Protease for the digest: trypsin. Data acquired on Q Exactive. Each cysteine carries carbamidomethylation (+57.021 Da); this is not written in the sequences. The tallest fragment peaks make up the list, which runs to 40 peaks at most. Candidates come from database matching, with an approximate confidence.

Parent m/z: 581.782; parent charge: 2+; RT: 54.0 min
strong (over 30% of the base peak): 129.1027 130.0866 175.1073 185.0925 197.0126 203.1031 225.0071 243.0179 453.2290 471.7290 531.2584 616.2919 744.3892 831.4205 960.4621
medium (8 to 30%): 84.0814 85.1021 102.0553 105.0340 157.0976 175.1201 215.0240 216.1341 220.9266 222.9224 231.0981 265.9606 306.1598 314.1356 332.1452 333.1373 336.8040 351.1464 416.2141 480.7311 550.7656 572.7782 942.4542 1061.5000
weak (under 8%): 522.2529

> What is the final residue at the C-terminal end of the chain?
R (arginine).

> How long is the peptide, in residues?
9 residues long.

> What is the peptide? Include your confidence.
TTESKYFMR
Match probability: 0.99
Runners-up: n/a

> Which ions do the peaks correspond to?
{"831.4205": "y6", "960.4621": "y7", "616.2919": "y4", "175.1073": "a2", "203.1031": "b2", "185.0925": "b2-H2O", "531.2584": "y8++", "453.2290": "y3", "744.3892": "y5", "471.7290": "y7-H2O++", "572.7782": "parent-H2O++", "314.1356": "b3-H2O", "416.2141": "y6++", "216.1341": "internal SK", "102.0553": "immonium E", "175.1201": "y1", "480.7311": "y7++", "84.0814": "immonium K-NH3", "942.4542": "y7-H2O", "332.1452": "b3", "306.1598": "y2", "231.0981": "internal TE", "1061.5000": "y8", "522.2529": "y8-H2O++"}